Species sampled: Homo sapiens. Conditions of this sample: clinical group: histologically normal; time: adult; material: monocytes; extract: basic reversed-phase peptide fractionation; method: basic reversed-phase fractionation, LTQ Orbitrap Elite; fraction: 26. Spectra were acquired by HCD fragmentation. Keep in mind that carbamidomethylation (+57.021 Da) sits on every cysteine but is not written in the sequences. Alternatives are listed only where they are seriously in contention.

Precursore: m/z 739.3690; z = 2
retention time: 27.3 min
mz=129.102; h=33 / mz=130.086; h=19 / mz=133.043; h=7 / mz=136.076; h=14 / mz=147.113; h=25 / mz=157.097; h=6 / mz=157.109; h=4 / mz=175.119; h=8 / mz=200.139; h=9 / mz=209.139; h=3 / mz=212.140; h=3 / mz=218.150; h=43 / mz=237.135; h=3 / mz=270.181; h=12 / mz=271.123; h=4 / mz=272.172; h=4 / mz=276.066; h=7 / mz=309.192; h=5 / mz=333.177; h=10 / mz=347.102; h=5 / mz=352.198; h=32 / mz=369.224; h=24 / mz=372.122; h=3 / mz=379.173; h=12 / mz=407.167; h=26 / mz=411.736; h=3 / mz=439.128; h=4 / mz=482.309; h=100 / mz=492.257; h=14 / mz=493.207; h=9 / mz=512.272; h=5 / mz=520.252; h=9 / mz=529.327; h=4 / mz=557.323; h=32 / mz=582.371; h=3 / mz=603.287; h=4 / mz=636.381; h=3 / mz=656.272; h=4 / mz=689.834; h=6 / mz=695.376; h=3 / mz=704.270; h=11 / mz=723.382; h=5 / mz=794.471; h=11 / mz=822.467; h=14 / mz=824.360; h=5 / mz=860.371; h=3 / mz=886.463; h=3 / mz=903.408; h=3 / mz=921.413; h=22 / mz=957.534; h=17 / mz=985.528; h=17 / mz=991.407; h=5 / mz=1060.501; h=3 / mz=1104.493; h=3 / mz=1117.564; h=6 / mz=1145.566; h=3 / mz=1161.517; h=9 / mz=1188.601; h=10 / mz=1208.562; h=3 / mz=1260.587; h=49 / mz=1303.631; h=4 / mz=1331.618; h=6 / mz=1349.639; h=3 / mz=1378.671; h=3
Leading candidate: VGLMRPPAYCDAK
Assignment confidence: confident, 99%
Modified residues: only the fixed ones
Mass error: +1.2 ppm
Bond coverage: 10 of 12
Protein match: Annexin A6 (ANXA6, P08133)
Protein positions: 87-99
Taxon: Homo sapiens
Explained peaks: a2 = 129.102; y1-NH3 = 130.086; C(cam) immonium = 133.043; Y immonium = 136.076; y1 = 147.113; b2 = 157.097; y2-H2O = 200.139; y2 = 218.150; b3 = 270.181; CD internal = 276.066; y3 = 333.177; CDA internal = 347.102; b8++ = 411.736; YCD internal = 439.128; y4 = 493.207; a5 = 529.327; b5 = 557.323; y5 = 656.272; y12++ = 689.834; PPAYCD internal = 704.270; a8 = 794.471; b8 = 822.467; y7 = 824.360; y8-H2O = 903.408; y8 = 921.413; a9 = 957.534; b9 = 985.528; a10 = 1117.564; b10 = 1145.566; y10 = 1208.562; b11 = 1260.587; y11-H2O = 1303.631; b12 = 1331.618; y12 = 1378.671